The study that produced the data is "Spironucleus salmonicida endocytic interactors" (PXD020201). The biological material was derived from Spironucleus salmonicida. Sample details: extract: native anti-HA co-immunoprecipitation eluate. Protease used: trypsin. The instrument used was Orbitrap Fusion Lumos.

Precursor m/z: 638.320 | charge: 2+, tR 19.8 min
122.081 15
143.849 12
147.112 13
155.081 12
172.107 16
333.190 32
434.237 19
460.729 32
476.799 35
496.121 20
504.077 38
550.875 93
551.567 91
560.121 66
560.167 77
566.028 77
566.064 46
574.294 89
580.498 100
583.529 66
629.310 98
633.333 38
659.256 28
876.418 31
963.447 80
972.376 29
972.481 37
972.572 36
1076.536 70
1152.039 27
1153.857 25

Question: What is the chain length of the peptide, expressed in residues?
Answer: It contains 11 residues.

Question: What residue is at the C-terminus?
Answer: It is lysine (K).

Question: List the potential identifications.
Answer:
1) QALSNEAQTWK [99%]

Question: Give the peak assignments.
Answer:
- y1, 147.112
- a2, 172.107
- y2, 333.190
- y3, 434.237
- y10++, 574.294
- parent-H2O++, 629.310
- y5, 633.333
- y7, 876.418
- y8, 963.447
- y9, 1076.536

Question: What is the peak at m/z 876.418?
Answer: m/z 876.418 is y7: the last 7 residues (NEAQTWK), charge 1+.